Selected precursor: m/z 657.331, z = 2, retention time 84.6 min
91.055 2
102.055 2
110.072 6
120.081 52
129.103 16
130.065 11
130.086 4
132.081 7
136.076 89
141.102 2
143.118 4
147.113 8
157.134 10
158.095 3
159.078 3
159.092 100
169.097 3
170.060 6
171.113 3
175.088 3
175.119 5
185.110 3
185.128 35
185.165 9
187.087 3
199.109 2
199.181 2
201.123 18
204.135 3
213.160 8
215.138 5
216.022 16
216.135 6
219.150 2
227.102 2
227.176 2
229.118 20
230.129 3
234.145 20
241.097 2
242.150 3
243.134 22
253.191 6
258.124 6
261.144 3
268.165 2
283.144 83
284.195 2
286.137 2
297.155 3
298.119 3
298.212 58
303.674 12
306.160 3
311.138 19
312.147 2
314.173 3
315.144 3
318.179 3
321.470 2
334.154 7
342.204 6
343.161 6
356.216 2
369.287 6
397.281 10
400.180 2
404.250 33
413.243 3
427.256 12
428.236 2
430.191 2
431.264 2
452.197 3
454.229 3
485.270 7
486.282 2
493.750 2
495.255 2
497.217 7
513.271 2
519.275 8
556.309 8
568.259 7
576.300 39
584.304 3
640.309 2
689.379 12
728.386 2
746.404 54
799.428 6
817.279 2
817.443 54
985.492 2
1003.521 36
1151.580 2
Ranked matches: {"YFWAGIGDGISK": "near certain"}
Molecular formula: C63H88N14O17; Matched intensity: 65%; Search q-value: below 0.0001; Observed mass: 1312.647 Da
Fragment matches: {"imm(F)": 120.081, "y1-H2O": 129.103, "y1-NH3": 130.086, "imm(Y)": 136.076, "int(GI-CO)": 143.118, "y1": 147.113, "imm(W)": 159.092, "int(GI)": 171.113, "int(IS)": 201.123, "y2-H2O": 216.135, "int(WA-CO)": 230.129, "y2": 234.145, "int(AGI)": 242.150, "int(WA)": 258.124, "a2": 283.144, "int(IGD)": 286.137, "int(FW-CO)": 306.160, "b2": 311.138, "int(WAG)": 315.144, "int(FW)": 334.154, "int(GIGD)": 343.161, "y4": 404.250, "y10-NH3^2": 493.750, "b3": 497.217, "y5": 519.275, "b4": 568.259, "y6": 576.300, "y7": 689.379, "y8-H2O": 728.386, "y8": 746.404, "y9-H2O": 799.428, "y9": 817.443, "y10": 1003.521}

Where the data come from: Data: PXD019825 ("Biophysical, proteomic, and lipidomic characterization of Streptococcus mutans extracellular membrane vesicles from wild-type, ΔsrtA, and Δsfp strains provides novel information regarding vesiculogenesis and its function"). Organism(s): Streptococcus mutans serotype C. Conditions of this sample: material: cytoplasmic membrane; medium: Terleckyj defined medium; genotype: wild type. The digestion used trypsin. Tandem mass spectra were obtained on Q Exactive HF.